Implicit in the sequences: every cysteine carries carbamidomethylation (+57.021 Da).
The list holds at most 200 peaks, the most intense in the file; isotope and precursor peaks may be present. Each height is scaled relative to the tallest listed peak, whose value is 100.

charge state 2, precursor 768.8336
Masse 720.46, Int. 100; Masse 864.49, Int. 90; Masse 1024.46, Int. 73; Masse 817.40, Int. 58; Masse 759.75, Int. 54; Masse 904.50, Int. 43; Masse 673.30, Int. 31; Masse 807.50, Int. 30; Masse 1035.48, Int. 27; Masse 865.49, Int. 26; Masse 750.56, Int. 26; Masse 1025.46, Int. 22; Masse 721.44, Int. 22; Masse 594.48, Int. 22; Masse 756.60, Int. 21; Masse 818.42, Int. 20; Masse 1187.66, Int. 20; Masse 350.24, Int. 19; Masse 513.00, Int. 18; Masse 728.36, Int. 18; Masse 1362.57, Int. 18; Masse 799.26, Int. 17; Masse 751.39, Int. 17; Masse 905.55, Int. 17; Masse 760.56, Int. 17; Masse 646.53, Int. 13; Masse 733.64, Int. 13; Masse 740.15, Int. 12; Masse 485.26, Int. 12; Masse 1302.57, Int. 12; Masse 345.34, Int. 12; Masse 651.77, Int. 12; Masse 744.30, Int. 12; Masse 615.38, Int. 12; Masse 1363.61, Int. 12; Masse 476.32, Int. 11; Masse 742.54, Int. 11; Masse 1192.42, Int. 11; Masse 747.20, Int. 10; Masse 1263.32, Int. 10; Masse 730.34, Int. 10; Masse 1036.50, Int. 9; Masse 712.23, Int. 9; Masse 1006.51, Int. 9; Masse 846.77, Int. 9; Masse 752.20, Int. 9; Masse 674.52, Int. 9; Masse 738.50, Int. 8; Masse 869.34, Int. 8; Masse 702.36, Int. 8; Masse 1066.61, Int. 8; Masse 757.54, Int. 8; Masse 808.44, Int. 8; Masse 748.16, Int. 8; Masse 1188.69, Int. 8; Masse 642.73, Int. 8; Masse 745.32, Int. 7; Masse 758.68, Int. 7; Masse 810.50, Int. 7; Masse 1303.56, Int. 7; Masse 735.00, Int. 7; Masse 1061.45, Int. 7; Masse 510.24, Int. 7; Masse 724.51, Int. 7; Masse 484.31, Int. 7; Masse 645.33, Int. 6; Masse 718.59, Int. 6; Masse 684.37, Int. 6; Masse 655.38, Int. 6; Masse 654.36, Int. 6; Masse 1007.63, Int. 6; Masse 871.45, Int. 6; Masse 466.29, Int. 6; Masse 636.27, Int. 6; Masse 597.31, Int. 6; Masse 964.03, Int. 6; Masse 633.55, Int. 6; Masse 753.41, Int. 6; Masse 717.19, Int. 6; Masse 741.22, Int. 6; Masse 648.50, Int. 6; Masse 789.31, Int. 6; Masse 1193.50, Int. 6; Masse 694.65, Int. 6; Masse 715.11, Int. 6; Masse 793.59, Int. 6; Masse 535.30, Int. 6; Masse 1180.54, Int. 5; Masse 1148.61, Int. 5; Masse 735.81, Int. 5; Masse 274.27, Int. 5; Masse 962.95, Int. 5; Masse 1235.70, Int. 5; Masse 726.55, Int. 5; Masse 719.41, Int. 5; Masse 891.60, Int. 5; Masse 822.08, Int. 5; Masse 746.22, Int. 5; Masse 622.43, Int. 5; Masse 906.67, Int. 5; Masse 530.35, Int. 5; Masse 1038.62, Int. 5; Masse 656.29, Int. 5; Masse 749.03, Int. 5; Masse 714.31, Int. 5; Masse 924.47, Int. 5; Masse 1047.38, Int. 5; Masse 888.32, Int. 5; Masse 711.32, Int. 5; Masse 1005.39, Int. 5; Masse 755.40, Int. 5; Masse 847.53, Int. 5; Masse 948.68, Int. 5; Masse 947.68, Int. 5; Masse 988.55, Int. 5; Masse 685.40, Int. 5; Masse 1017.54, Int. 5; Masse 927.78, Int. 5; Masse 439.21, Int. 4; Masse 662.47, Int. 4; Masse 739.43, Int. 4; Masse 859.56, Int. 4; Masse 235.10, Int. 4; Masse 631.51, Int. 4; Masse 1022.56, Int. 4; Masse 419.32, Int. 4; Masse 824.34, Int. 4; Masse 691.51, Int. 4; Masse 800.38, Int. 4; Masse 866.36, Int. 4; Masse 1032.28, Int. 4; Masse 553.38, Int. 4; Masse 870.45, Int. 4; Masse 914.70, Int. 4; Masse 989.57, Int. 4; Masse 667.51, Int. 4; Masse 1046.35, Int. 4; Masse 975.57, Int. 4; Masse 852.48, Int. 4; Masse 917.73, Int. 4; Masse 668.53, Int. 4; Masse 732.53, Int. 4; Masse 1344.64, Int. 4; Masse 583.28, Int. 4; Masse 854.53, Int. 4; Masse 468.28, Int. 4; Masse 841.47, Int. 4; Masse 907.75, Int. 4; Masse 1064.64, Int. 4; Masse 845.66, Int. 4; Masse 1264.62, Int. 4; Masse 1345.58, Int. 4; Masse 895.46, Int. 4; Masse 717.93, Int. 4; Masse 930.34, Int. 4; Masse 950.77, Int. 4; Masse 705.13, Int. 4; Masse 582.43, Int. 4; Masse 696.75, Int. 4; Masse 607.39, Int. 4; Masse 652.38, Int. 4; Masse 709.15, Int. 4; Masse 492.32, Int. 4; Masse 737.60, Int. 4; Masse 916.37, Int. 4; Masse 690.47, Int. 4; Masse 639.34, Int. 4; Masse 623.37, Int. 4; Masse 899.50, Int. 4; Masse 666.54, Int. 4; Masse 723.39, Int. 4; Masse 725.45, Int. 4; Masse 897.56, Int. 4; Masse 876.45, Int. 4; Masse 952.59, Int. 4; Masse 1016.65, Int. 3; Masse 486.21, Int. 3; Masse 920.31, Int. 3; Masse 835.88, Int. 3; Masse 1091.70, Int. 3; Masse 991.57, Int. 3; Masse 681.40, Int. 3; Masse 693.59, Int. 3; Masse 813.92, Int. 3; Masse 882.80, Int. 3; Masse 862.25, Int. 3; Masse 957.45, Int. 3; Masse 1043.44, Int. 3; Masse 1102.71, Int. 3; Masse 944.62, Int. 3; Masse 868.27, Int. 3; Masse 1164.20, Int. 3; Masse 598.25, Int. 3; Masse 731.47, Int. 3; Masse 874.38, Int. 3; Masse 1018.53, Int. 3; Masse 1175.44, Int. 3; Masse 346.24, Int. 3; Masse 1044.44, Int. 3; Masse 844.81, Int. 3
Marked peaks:
274.27	y2
345.34	y3
476.32	y4
720.46	y6
807.50	y7
864.49	y8
1024.46	y9
513.00	y9(2+)
1187.66	y10
594.48	y10(2+)
1302.57	y11
651.77	y11(2+)
733.64	y12(2+)
235.10	b2
350.24	b3
673.30	b5
730.34	b6
817.40	b7
1061.45	b9
1192.42	b10
1362.57	b12
1006.51	y9-H2O
655.38	b5-H2O
712.23	b6-H2O
799.26	b7-H2O
1043.44	b9-H2O
1344.64	b12-H2O
485.26	a4
645.33	a5
759.75	parent-H2O(2+)
721.44	y6+i
731.47	b6+i
800.38	b7-H2O+i
808.44	y7+i
818.42	b7+i
865.49	y8+i
1007.63	y9-H2O+i
1025.46	y9+i
1188.69	y10+i
1193.50	b10+i
1303.56	y11+i
1345.58	b12-H2O+i
1363.61	b12+i
Interpretation: AYDYCGSPFMAVR
Posterior probability: 0.99
PTMs: only the fixed ones
Elemental formula: C68H97N17O20S2
Precursor mass error: -0.7 ppm
Protein match: Receptor ligand binding region domain-containing protein (A0A8W8KBL8)
Organism: Magallana gigas

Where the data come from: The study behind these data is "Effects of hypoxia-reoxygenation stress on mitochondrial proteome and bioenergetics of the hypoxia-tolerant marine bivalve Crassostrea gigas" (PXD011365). This sample is of Magallana gigas origin. The sample: material: gill mitochondria; extract: phosphoprotein-enriched mitochondrial proteins. Peptides were produced with trypsin as the protease. Fragment m/z values are accurate only to about 0.5.